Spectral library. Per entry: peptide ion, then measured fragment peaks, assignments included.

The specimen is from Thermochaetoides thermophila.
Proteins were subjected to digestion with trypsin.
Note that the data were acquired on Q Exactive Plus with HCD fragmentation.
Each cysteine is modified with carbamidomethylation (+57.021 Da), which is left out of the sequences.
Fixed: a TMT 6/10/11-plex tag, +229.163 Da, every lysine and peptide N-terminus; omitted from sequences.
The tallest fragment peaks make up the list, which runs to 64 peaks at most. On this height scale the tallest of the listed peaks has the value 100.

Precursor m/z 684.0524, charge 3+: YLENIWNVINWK
120.080 / 6 | 136.075 / 3 immonium Y | 159.091 / 54 immonium W | 173.463 / 5 | 173.473 / 2 | 186.123 / 4 NV-CO internal | 187.086 / 4 | 198.076 / 3
214.118 / 4 NV internal | 228.133 / 2 NI internal | 230.169 / 11 cleaved tag | 255.097 / 10 | 284.102 / 13 | 301.128 / 18 WN internal | 321.675 / 2 | 330.187 / 2 y3-NH3^2+
338.149 / 2 | 355.069 / 2 | 359.027 / 4 | 376.275 / 34 y1 | 393.233 / 4 b1 | 400.197 / 2 WNV internal | 402.165 / 2 | 429.087 / 2
431.744 / 3 | 506.316 / 6 b2 | 524.786 / 7 | 553.799 / 2 | 562.354 / 36 y2 | 581.805 / 3 | 582.307 / 4 | 631.341 / 11
635.359 / 13 b3 | 659.370 / 8 y3-NH3 | 675.392 / 4 | 676.397 / 65 y3 | 687.365 / 6 | 721.405 / 3 a4 | 748.397 / 3 | 749.402 / 69 b4
772.457 / 6 y4-NH3 | 777.435 / 4 | 781.419 / 8 | 789.481 / 42 y4 | 799.463 / 2 | 800.451 / 4 | 834.490 / 15 a5 | 845.463 / 2 b5-NH3
861.483 / 3 | 862.485 / 100 b5 | 872.506 / 3 | 888.548 / 8 y5 | 931.501 / 2 | 942.511 / 2 | 967.496 / 15 | 985.565 / 4 y6-NH3
1002.592 / 11 y6 | 1005.543 / 3 | 1020.569 / 3 a6 | 1033.550 / 7 | 1048.564 / 12 b6 | 1134.610 / 2 a7 | 1162.607 / 22 b7 | 1261.675 / 5 b8
Confidence: high

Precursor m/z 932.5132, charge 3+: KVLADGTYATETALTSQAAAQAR
136.075 / 9 immonium Y | 173.470 / 6 | 175.119 / 12 y1 | 230.170 / 13 cleaved tag | 400.293 / 8 b3^2+ | 435.812 / 7 b4^2+ | 445.251 / 9 y4 | 492.823 / 5
493.325 / 75 b5^2+ | 516.288 / 15 y5 | 521.836 / 11 b6^2+ | 550.345 / 7 | 558.362 / 18 | 563.354 / 13 b7-H2O^2+ | 571.857 / 6 | 572.359 / 61 b7^2+
587.325 / 25 y6 | 587.426 / 8 b1 | 639.894 / 19 | 644.885 / 17 b8-H2O^2+ | 653.392 / 5 | 653.891 / 71 b8^2+ | 675.412 / 7 | 680.405 / 5 b9-H2O^2+
686.495 / 6 b2 | 689.410 / 86 b9^2+ | 715.384 / 19 y7 | 717.926 / 11 | 725.935 / 7 | 730.928 / 36 b10-H2O^2+ | 739.934 / 42 b10^2+ | 790.457 / 8
795.449 / 28 b11-H2O^2+ | 797.416 / 12 | 799.579 / 8 b3 | 802.415 / 58 y8 | 804.456 / 46 b11^2+ | 832.970 / 11 | 837.470 / 6 | 841.481 / 6
845.973 / 58 b12-H2O^2+ | 854.981 / 34 b12^2+ | 870.616 / 7 b4 | 881.493 / 27 b13-H2O^2+ | 890.497 / 18 b13^2+ | 903.463 / 100 y9 | 910.818 / 15 | 926.508 / 9 p-H2O^3+
947.039 / 6 b14^2+ | 947.541 / 8 b14^2+ iso1 | 985.643 / 18 b5 | 998.065 / 5 | 1016.546 / 62 y10 | 1042.670 / 7 b6 | 1087.584 / 48 y11 | 1115.717 / 6 a7
1143.711 / 18 b7 | 1188.631 / 43 y12 | 1194.601 / 6 | 1306.774 / 12 b8 | 1317.674 / 21 y13 | 1377.812 / 12 b9 | 1418.722 / 24 y14 | 1489.758 / 11 y15
Confidence: high

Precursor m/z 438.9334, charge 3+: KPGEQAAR
104.053 / 5 | 110.071 / 19 | 112.087 / 7 immonium R-NH3 | 115.086 / 4 | 116.070 / 5 | 158.092 / 10 y1-NH3 | 173.149 / 5 | 173.464 / 7
175.118 / 43 y1 | 179.048 / 11 | 229.129 / 5 y2-NH3 | 230.169 / 60 cleaved tag | 247.195 / 5 | 248.180 / 15 | 269.668 / 18 | 279.718 / 5
280.219 / 61 | 283.665 / 9 | 294.217 / 30 b1^2+ | 310.088 / 4 | 317.191 / 4 y3 | 358.228 / 8 | 364.687 / 8 y7^2+ | 367.228 / 5
371.253 / 4 b3^2+ | 376.274 / 5 | 421.777 / 8 | 429.264 / 18 | 429.301 / 4 | 430.300 / 9 | 432.310 / 7 | 432.930 / 4 p-H2O^3+
433.264 / 4 p-H2O^3+ iso1 | 433.309 / 9 | 435.775 / 28 b4^2+ | 444.288 / 10 | 445.250 / 15 y4 | 483.218 / 4 PGEQA internal | 485.806 / 14 | 499.301 / 4
499.804 / 43 b5^2+ | 521.326 / 15 | 535.323 / 37 b6^2+ | 538.329 / 5 | 543.316 / 17 | 556.843 / 6 | 566.323 / 15 | 570.322 / 6
570.842 / 18 b7^2+ | 571.823 / 6 | 574.292 / 5 y5 | 578.834 / 35 | 579.333 / 90 | 580.838 / 92 | 587.427 / 11 b1 | 631.314 / 14 y6
711.339 / 8 y7-NH3 | 721.406 / 7 | 723.416 / 5 | 728.367 / 100 y7 | 998.535 / 4 | 1000.532 / 16 | 1004.557 / 10 | 1006.550 / 12
Confidence: high